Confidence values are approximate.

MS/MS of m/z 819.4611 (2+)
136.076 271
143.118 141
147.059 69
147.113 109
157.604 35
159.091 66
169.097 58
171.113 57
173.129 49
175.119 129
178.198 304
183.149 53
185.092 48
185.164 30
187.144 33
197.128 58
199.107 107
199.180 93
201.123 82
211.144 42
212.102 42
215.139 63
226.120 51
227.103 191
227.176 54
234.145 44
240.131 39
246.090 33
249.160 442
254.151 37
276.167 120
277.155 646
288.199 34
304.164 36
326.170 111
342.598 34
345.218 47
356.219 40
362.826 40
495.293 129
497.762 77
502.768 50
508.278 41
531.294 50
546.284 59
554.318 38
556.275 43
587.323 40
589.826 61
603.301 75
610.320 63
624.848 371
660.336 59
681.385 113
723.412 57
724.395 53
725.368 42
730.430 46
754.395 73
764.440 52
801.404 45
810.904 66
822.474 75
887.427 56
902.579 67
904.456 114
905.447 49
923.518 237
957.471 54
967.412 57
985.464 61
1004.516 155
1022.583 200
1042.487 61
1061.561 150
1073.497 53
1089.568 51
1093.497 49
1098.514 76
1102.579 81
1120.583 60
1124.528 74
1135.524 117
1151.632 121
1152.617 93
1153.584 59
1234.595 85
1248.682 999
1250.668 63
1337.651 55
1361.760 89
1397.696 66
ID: YLLPEVTVLDYGKK
Certainty: high
Modified residues: none
Chemical formula: C78H124N16O22
Calculated mass: 1636.9076 Da
Precursor mass error: +0.0 ppm
Intensity explained: 51%
Backbone bonds with an ion: 10 of 13
Protein: CTD small phosphatase-like protein (CTDSPL, O15194)
Position in protein: 94-107
Species: Homo sapiens
Order not shown by the fragments: Y1-L2, Y11-K13
Identified fragments: [(147.113, "y1"), (495.293, "y4"), (610.320, "y5"), (723.412, "y6"), (822.474, "y7"), (923.518, "y8"), (1022.583, "y9"), (1151.632, "y10"), (1248.682, "y11"), (624.848, "y11^2"), (1361.760, "y12"), (681.385, "y12^2"), (277.155, "b2"), (249.160, "a2"), (173.129, "internal VT-28"), (183.149, "internal LP-28"), (199.107, "internal PE-28"), (199.180, "internal LL-28"), (201.123, "internal VT"), (211.144, "internal LP"), (227.103, "internal PE"), (227.176, "internal LL"), (326.170, "internal PEV"), (136.076, "imm Y")]

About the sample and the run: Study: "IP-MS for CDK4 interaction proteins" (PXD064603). The specimen is from Homo sapiens. Sample conditions: strain: HEK-293T; material: cells; genotype: Flag-CDK4 overexpression; treatment: anti-Flag immunoprecipitation; time: 48 h after transfection; extract: Flag M2-agarose pull-down, SDS-PAGE. Proteins were proteolysed with trypsin. Instrument = Orbitrap Fusion Lumos; fragmentation = HCD.